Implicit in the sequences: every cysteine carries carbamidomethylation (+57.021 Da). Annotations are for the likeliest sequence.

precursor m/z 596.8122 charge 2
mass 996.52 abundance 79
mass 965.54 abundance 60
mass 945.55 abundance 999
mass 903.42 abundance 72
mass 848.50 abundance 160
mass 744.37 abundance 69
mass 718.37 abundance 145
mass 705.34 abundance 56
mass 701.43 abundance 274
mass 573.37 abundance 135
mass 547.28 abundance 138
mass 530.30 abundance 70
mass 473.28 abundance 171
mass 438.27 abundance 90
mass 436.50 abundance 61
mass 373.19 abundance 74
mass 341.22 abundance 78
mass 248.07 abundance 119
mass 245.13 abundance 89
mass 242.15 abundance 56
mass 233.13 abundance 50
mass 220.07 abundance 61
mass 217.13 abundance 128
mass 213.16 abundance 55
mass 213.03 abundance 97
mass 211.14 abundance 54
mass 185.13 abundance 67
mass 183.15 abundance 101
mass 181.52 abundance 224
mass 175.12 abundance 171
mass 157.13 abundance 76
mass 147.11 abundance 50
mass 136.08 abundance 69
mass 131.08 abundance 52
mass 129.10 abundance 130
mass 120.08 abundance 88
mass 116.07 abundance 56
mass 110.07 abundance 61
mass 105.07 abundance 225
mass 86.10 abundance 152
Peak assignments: 175.12 (y1), 573.37 (y5), 701.43 (y6), 848.50 (y7), 945.55 (y8), 473.28 (y8^2), 248.07 (b2), 220.07 (a2), 157.13 (internal-AL-CO), 185.13 (internal-AL), 217.13 (internal-PF-CO), 245.13 (internal-PF), 373.19 (internal-PFQ), 86.10 (L/I immonium), 120.08 (F immonium)
Match: SCPFQTALIR
Conf.: 0.99
Lower-ranked matches: none close
Molecular formula: C52H85N15O15S
Monoisotopic mass: 1191.6070 Da
Mass error: +2.4 ppm
Explained intensity: 56%
Protein match: Cytosolic Fe-S cluster assembly factor NUBP1 homolog (TGME49_280730, A0A125YQ56)
Location: 41-50
Precursor neutral mass: 1191.610 Da

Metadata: The sample analysed here came from Toxoplasma gondii ME49. The study asks how formin 1 (FRM1) in Toxoplasma gondii is positioned at the parasite apex and regulated during the switch from intracellular replication to motility. Proteins bound to beads, likely co-purifying with FRM1, were identified by mass spectrometry; this revealed a complex with a protein methyltransferase. The sample: strain: ME49; extract: in-gel tryptic digest. enzyme=trypsin. Recorded on Orbitrap Eclipse.